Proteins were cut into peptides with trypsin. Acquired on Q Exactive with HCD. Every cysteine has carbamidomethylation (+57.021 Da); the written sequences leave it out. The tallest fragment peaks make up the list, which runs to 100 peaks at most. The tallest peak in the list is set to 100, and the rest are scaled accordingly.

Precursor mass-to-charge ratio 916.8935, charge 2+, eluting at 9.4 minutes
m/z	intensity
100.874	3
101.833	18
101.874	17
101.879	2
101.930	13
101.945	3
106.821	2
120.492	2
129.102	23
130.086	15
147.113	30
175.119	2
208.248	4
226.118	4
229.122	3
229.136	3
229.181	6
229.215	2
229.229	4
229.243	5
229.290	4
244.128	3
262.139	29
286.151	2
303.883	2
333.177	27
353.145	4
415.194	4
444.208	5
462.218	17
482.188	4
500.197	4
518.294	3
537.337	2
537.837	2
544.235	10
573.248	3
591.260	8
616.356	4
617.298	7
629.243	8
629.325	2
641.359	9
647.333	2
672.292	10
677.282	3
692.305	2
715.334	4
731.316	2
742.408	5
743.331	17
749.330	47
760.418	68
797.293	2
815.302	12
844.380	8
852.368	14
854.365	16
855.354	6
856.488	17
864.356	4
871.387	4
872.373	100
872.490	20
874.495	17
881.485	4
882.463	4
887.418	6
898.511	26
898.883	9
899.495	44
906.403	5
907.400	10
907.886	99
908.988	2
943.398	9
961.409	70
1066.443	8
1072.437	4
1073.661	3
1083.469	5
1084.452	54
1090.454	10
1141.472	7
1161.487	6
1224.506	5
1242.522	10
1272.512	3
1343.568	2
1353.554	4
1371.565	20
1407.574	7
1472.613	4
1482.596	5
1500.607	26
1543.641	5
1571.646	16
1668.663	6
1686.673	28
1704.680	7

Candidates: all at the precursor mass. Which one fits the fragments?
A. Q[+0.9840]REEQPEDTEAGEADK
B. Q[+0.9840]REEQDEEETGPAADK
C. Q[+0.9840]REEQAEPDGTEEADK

Select C (Q[+0.9840]REEQAEPDGTEEADK). Compare the matched b and y ions: 14 for A, 12 for B and 25 for C.

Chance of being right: 99%
What each peak is: y1-H2O (129.102); y1-NH3 (130.086); y1 (147.113); y2-H2O (244.128); y2 (262.139); b2 (286.151); y3 (333.177); b3 (415.194); y4-H2O (444.208); y4 (462.218); internal PDGTE (500.197); b4 (544.235); y5-H2O (573.248); y5 (591.260); internal PDGTEE (629.243); b5 (672.292); b12-H2O++ (677.282); y6 (692.305); a6 (715.334); y7-H2O (731.316); b6 (743.331); y7 (749.330); a7 (844.380); y15++ (852.368); b7-H2O (854.365); b7-NH3 (855.354); y8 (864.356); b7 (872.373); precursor-H2O++ (907.886); y9-H2O (943.398); y9 (961.409); b9-H2O (1066.443); y10-H2O (1072.437); b9 (1084.452); y10 (1090.454); b10 (1141.472); y11 (1161.487); b11-H2O (1224.506); b11 (1242.522); y12-NH3 (1272.512); a12 (1343.568); b12-H2O (1353.554); b12 (1371.565); a13 (1472.613); b13-H2O (1482.596); b13 (1500.607); a14 (1543.641); b14 (1571.646); b15-H2O (1668.663); b15 (1686.673)